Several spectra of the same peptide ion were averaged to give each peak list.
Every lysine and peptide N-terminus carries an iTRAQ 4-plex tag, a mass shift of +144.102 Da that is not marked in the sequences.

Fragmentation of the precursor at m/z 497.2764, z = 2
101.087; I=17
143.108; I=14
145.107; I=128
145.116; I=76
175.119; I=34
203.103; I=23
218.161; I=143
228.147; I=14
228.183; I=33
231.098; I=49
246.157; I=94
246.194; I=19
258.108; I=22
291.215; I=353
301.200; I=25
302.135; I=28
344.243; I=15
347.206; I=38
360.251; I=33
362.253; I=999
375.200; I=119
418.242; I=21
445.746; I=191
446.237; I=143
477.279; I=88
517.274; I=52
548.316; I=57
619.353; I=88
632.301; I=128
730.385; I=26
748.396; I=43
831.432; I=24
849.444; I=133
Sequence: TEAADAK
Certainty: 99%
Could also be: none found
Elemental formula: C36[13C]6H72N10[15N]2O15
Theoretical neutral mass: 992.5382 Da
Intensity explained: 78%
Source protein: Chlorophyll a-b binding protein CP29.1, chloroplastic (LHCB4.1, Q07473)
Order taken from the database: none
Fragment matches: 145.107 (whole tag), 218.161 (a1), 246.157 (b1), 258.108 (internal AAD), 291.215 (y1), 344.243 (y2-H2O), 347.206 (a2), 362.253 (y2), 375.200 (b2), 418.242 (a3), 446.237 (b3), 477.279 (y3), 517.274 (b4), 548.316 (y4), 619.353 (y5), 632.301 (b5), 730.385 (y6-H2O), 748.396 (y6)

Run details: Sampled organism(s): Arabidopsis thaliana. The spectra were recorded with HCD fragmentation.